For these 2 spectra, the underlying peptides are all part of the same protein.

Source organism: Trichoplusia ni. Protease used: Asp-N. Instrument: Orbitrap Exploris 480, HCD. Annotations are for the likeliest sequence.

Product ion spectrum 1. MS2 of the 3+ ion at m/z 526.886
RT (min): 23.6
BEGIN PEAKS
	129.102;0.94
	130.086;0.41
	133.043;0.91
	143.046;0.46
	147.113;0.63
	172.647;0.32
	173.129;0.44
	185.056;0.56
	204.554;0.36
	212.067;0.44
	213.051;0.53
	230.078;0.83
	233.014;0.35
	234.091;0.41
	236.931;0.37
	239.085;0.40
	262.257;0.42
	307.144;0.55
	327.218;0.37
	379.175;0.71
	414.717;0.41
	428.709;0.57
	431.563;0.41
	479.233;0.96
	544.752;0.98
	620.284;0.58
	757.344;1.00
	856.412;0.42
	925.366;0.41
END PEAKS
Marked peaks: 129.102 is y1-H2O, 130.086 is y1-NH3, 133.043 is Imm-C(cam), 147.113 is y1, 212.067 is b2-H2O, 213.051 is b2-NH3, 230.078 is b2, 307.144 is y2, 379.175 is y6^2, 428.709 is y7^2, 479.233 is y8^2, 544.752 is y9^2, 620.284 is y5, 757.344 is y6, 856.412 is y7
Likeliest peptide: DNC[Carbamidomethyl]TMTVHQNAC[Carbamidomethyl]K (prob. 99%)

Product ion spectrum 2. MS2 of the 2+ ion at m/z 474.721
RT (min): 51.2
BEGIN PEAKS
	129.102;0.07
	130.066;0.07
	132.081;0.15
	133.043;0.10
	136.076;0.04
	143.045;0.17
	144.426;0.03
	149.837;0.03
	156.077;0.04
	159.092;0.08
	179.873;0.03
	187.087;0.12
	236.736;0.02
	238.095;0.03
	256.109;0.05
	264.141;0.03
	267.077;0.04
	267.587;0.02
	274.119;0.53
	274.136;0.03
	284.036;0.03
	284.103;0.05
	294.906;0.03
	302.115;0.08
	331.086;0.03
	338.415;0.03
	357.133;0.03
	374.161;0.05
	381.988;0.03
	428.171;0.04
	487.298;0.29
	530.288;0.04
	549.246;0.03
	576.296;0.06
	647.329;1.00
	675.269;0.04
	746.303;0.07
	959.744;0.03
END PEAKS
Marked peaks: 133.043 is Imm-C(cam), 159.092 is Imm-W, 274.119 is a2, 284.103 is b2-H2O, 302.115 is b2, 374.161 is internal-C[Carbamidomethyl]GR, 487.298 is y5, 647.329 is y6, 675.269 is b5, 746.303 is b6
Likeliest peptide: DWC[Carbamidomethyl]GRALA (prob. 99%)

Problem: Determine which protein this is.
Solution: Rho guanine nucleotide exchange factor 28 (LOC113495890, A0A7E5VQY6).

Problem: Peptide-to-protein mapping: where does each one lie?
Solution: DWCGRALA (352-359), DNCTMTVHQNACK (367-379).

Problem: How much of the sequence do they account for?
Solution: They account for 21 of the protein's 1343 residues (2%).